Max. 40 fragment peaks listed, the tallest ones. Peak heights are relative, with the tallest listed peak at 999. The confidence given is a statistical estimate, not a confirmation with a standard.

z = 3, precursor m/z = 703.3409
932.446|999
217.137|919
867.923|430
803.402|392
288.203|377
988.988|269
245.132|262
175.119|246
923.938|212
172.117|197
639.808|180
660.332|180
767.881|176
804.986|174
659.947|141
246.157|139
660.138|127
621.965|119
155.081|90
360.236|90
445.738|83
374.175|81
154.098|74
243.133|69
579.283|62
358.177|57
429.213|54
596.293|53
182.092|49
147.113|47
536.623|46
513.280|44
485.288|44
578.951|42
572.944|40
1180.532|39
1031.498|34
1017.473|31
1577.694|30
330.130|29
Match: MLEEAQKSWDRESTEIR (99%)
Calculated monoisotopic mass: 2107.0004 Da; Mass error: +0.2 ppm; Matched intensity: 74%; Backbone bonds with an ion: 10 of 16; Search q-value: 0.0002; Protein: Lymphocyte-specific helicase (Hells, Q60848); Observed mass: 2107.001 Da; Order not shown by the fragments: Q6-K7, W9-D10, R11-E15
Identified fragments:
y1: 175.119
a2: 217.137
int(LE): 243.133
b2: 245.132
y2: 288.203
int(EEA): 330.130
b3: 374.175
y7^2: 445.738
y14^3: 578.951
y14^3 13C: 579.283
y9^2: 596.293
y15^3: 621.965
y10^2: 639.808
y12^2: 767.881
y13^2: 803.402
y14^2: 867.923
y15-NH3^2: 923.938
y15^2: 932.446
y16^2: 988.988

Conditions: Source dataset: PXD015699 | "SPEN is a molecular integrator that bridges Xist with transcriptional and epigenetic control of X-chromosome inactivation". Source species: Mus musculus. The sample: material: nuclear extract; extract: GFP-trap immunoprecipitate. The protease here was trypsin. Spectra were acquired by HCD fragmentation; the instrument was Q Exactive HF-X.